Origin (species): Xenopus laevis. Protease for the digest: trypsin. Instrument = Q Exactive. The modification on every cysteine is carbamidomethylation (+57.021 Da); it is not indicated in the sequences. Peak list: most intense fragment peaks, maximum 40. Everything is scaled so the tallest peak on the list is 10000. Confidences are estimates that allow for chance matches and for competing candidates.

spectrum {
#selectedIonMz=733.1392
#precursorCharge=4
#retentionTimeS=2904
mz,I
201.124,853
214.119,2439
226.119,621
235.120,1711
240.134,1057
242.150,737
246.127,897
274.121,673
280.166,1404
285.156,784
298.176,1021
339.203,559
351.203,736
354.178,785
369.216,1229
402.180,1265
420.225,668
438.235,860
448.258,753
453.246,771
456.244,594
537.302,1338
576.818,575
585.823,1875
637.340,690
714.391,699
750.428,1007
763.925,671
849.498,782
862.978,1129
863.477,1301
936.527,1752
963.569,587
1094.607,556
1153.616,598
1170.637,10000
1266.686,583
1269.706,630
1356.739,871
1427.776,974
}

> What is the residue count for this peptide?
It has 27 residues.

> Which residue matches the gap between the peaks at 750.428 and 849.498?
Observed 99.070, residue mass 99.068, matched to valine (V).

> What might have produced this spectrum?
  NVASVCLQIGYPTVASVPHSVINGYKR (prob. 99%)

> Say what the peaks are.
int. TV 201.124, b2+ 214.119, int. PH 235.120, int. LQ 242.150, int. CL-CO 246.127, int. CL 274.121, int. PTV-H2O 280.166, b3+ 285.156, int. PTV 298.176, b4-H2O+ 354.178, int. PTVA 369.216, int. CLQ 402.180, b5-H2O+ 453.246, int. PTVAS 456.244, y9++ 537.302, y10-H2O++ 576.818, y10++ 585.823, y5+ 637.340, y13++ 714.391, y6+ 750.428, y14++ 763.925, y7+ 849.498, y16++ 862.978, y16++ isotope 863.477, y8+ 936.527, y10-NH3+ 1153.616, y10+ 1170.637, y11+ 1269.706, y12+ 1356.739, y13+ 1427.776

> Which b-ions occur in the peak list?
b2 and b3.

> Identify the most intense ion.
m/z 1170.637 represents y10+, namely the last 10 residues (PHSVINGYKR), charge 1+.

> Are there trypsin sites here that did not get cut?
Missed sites: 1, after K26.

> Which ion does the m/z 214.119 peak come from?
The peak at m/z 214.119 belongs to b2+, i.e. the first 2 residues (NV), charge 1+.